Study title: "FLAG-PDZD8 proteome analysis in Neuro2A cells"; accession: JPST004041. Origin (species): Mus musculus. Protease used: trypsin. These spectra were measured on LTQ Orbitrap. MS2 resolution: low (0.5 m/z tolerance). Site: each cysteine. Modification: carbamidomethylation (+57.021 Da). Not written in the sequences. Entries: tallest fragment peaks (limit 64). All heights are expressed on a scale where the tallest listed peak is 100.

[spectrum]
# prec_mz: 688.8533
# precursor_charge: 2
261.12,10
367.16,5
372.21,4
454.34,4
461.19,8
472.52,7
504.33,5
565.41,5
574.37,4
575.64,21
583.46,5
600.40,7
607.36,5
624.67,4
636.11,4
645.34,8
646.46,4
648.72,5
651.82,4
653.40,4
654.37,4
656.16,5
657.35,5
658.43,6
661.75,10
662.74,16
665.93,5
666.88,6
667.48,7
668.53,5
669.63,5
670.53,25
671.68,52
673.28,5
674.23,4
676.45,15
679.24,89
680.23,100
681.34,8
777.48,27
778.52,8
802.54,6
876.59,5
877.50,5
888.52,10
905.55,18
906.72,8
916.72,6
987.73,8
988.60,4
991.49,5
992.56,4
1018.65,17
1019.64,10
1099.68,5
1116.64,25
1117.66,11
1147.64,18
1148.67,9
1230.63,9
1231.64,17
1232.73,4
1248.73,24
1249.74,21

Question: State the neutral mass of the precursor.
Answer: 1375.692 Da; that is (m/z − 1.00728) times 2.

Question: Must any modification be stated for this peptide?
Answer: No.

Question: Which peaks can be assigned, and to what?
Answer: 261.12 (y2) | 372.21 (y3-H2O) | 454.34 (b4-H2O) | 472.52 (b4) | 574.37 (y10++) | 583.46 (b5-NH3) | 600.40 (b5) | 658.43 (y6-H2O) | 676.45 (y6) | 680.23 (prec-H2O++) | 777.48 (y7) | 778.52 (y7 isotope) | 802.54 (b7) | 888.52 (y8-NH3) | 905.55 (y8) | 906.72 (y8 isotope) | 916.72 (b8) | 987.73 (b9) | 988.60 (b9 isotope) | 1018.65 (y9) | 1019.64 (y9 isotope) | 1099.68 (b10-NH3) | 1116.64 (b10) | 1117.66 (b10 isotope) | 1147.64 (y10) | 1148.67 (y10 isotope) | 1230.63 (b11) | 1231.64 (y11-NH3) | 1232.73 (y11-NH3 isotope) | 1248.73 (y11) | 1249.74 (y11 isotope)

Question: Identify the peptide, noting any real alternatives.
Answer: KTELQTTNAENK
ID confidence: high

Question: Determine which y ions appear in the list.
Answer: y2, y6, y7, y8, y9, y10 and y11.